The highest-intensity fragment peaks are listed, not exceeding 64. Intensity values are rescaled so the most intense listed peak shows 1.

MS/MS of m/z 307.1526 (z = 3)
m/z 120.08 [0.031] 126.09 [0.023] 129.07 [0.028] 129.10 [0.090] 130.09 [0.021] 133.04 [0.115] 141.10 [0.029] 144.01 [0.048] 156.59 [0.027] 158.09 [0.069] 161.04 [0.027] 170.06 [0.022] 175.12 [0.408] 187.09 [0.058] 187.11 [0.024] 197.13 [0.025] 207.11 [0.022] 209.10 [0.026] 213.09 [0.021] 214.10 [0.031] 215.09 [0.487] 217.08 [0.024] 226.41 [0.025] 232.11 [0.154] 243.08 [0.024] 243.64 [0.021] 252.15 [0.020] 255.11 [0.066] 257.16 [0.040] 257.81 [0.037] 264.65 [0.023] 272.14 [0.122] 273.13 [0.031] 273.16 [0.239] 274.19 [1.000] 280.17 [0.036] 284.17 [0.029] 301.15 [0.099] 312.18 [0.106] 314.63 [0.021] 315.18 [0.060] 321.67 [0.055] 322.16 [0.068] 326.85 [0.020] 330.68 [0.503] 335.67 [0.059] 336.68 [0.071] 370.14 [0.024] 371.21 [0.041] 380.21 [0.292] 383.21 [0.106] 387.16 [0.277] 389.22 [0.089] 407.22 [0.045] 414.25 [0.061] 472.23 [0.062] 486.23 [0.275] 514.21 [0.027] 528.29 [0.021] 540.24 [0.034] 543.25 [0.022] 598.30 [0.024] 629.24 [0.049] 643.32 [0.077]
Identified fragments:
133.04: a(1)
158.09: y(1)-NH3
175.12: y(1)
232.11: a(2)
257.16: y(2)-NH3
264.65: y(4)-NH3++
272.14: DR internal
273.16: y(4)++
274.19: y(2)
301.15: parent-H2O+++
314.63: b(5)-H2O++
321.67: y(5)-H2O++
322.16: y(5)-NH3++
330.68: y(5)++
371.21: y(3)-H2O
380.21: y(6)++
387.16: DRD internal
389.22: y(3)
486.23: VDRD internal
514.21: b(4)-NH3
528.29: y(4)-NH3
629.24: b(5)-NH3
643.32: y(5)-NH3
Suggested sequence: C(cam)VDRDVR
Estimated probability: 0.99
Theoretical neutral mass: 918.4341 Da | Matched intensity: 67% | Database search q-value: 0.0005 | From protein: Cold shock domain-containing protein E1 (CSDE1, O75534) | Residues: 365-371 | Protein's organism: Homo sapiens | Observed mass: 918.436 Da | Stretches of unproven order: none

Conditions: Taxonomy: Homo sapiens. Recorded for this sample: material: conditioned medium; extract: GFP-trap immunoprecipitation after DTBP cross-linking. Proteins were cut into peptides with trypsin. Instrument: Q Exactive HF; fragmentation: HCD.